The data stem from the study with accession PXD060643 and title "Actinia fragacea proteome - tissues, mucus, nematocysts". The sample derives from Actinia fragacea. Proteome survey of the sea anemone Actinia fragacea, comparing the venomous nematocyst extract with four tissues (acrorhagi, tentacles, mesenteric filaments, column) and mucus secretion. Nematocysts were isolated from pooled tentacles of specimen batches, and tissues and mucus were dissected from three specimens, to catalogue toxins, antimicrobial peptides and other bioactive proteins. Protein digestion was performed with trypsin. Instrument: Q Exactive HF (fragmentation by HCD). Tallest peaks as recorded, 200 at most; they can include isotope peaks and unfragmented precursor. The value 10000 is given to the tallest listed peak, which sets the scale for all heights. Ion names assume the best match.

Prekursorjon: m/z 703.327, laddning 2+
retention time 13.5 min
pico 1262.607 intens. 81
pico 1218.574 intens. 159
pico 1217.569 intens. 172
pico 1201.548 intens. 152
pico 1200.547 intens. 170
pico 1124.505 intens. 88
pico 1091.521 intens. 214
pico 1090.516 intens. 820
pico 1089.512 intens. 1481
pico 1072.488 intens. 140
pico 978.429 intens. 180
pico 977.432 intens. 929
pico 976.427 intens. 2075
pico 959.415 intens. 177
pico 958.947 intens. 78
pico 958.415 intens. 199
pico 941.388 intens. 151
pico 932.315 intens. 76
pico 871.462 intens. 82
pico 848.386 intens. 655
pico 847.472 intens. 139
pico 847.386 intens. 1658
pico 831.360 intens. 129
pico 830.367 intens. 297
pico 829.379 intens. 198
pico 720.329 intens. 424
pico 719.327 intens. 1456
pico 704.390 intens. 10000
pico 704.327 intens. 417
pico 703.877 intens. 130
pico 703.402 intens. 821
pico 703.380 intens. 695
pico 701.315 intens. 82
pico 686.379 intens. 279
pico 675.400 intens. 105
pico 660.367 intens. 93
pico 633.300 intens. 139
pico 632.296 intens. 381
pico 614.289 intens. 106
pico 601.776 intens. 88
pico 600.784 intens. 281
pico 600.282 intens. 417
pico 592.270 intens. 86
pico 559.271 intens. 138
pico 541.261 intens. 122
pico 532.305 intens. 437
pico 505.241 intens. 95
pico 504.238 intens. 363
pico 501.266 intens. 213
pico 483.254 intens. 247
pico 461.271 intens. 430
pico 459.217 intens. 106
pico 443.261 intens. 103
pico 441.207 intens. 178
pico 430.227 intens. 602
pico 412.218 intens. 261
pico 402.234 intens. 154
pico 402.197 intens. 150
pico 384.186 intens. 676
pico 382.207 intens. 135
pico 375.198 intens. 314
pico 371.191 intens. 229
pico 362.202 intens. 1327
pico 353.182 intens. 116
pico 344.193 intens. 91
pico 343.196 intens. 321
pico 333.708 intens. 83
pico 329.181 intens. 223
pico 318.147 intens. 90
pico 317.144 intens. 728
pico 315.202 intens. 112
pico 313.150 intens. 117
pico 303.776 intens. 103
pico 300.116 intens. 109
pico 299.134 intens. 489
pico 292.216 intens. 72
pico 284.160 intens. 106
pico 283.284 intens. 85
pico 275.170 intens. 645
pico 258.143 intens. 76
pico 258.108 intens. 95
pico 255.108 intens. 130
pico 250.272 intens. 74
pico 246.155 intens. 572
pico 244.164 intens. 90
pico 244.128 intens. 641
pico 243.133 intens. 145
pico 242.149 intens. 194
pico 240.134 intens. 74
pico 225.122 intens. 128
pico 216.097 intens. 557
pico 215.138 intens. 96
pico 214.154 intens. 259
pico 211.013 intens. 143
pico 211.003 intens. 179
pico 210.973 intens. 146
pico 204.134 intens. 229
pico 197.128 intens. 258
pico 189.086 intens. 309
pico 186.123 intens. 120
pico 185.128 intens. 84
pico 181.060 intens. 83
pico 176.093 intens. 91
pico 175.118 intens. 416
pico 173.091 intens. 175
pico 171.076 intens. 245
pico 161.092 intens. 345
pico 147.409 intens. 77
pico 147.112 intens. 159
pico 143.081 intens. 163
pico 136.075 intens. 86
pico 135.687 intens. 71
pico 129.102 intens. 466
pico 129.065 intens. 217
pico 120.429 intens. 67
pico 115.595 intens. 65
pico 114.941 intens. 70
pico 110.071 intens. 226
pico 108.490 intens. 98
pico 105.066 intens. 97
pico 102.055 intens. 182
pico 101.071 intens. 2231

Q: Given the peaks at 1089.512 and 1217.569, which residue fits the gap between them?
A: Difference 128.057, in line with glutamine (Q) (residue mass 128.059).

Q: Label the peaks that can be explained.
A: immonium Q = 101.071, immonium E = 102.055, a(2) = 161.092, b(2)-18 = 171.076, y(1) = 175.118, b(2) = 189.086, internal QL-28 = 214.154, internal LE-28 = 215.138, internal SQ = 216.097, internal LE-18 = 225.122, internal QL = 242.149, internal LE = 243.133, y(2) = 246.155, internal EQ = 258.108, b(3)-18 = 299.134, b(3)-17 = 300.116, b(3) = 317.144, b(3) M+1 = 318.147, internal SQL = 329.181, internal QLE-18 = 353.182, internal QLE = 371.191, y(3) = 375.198, a(4) = 402.234, b(4)-18 = 412.218, b(4) = 430.227, y(4) = 504.238, y(4) M+1 = 505.241, b(5)-18 = 541.261, b(5) = 559.271, y(10)-18^2 = 600.282, y(10)-18^2 M+1 = 600.784, y(5)-18 = 614.289, y(5) = 632.296, y(5) M+1 = 633.300, y(6)-18 = 701.315, y(6) = 719.327, y(6) M+1 = 720.329, y(7)-18 = 829.379, y(7)-17 = 830.367, y(7) = 847.386, y(7) M+1 = 848.386, y(8)-18 = 958.415, y(8)-18 M+1 = 959.415, y(8) = 976.427, y(8) M+1 = 977.432, y(8) M+2 = 978.429, y(9)-17 = 1072.488, y(9) = 1089.512, y(9) M+1 = 1090.516, y(9) M+2 = 1091.521, y(10)-17 = 1200.547, y(10)-17 M+1 = 1201.548, y(10) = 1217.569, y(10) M+1 = 1218.574

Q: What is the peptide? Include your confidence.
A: TSQLEQSQEEAR, secure, 99%

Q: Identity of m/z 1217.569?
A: Ion y(10) is the peak at m/z 1217.569: the last 10 residues (QLEQSQEEAR), charge 1+.

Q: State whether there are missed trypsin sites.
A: Missed cleavages: none.

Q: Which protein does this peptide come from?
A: Cilia- and flagella-associated protein 57 (LOC116288863, A0A6P8H5E4, Actinia tenebrosa), residues 819 to 830.